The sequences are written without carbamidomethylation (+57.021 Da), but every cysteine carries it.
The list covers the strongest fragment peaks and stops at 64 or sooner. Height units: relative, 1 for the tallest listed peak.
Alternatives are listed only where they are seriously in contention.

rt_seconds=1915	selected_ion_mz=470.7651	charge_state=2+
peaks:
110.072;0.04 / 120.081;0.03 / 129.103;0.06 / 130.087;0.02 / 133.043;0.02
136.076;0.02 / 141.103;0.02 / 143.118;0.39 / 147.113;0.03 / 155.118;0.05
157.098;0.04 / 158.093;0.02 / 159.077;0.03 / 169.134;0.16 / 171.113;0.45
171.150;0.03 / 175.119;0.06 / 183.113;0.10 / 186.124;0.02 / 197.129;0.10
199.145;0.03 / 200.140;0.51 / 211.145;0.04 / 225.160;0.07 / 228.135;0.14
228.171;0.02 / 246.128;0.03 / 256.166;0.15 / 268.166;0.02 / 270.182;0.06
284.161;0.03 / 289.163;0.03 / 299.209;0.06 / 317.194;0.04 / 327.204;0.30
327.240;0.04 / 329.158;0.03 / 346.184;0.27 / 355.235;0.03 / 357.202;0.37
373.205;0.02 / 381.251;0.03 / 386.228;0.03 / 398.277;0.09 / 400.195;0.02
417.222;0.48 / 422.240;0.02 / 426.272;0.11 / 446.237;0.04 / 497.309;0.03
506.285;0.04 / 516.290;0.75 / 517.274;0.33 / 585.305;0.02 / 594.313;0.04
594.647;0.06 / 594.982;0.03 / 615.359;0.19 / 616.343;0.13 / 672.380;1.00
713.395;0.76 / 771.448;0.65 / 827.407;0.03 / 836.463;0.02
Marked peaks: 175.12 y1 +R, 317.19 y3 +AA, 446.24 y4 +E, 517.27 y5 +A, 616.34 y6 +V, 713.40 y7 +P, 357.20 y7^2, 228.14 b2 +NL, 158.09 y1-NH3, 200.14 a2, 268.17 int(PVA), 381.25 int(LPVA)
Peptide matches:
1. NLPVAEAAR, 0.99
PTMs: none; Chemical formula: C40H69N13O13; Calculated mass: 939.5138 Da; Explained intensity: 28%; Bonds covered: 6 of 8; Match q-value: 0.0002; Protein: Catalase (Cat, G3GYY6); Protein's organism: Cricetulus griseus; Precursor neutral mass: 939.516 Da; Residues the ladder does not order: N1-L2
Apparently also in the isolation window: AVVGVVAGGGR, charge 2, m/z 471.28; its peaks: 171.11 b2, 270.18 b3, 289.16 y3, 327.20 b4, 346.18 y4, 417.22 y5, 426.27 b5, 516.29 y6, 615.36 y7, 672.38 y8, 771.45 y9

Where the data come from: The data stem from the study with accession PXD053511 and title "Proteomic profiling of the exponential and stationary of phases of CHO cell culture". Derived from Cricetulus griseus. Sample details: strain: CHO-K1GS (non-antibody producing); material: cell pellet; medium: CD FortiCHO with 4 mM L-glutamine; treatment: cycloheximide before harvest; dose: 100 µg/ml for 5 min; time: 96 h (exponential phase). Proteolysis: trypsin. MS/MS on Orbitrap Eclipse, fragmentation by HCD.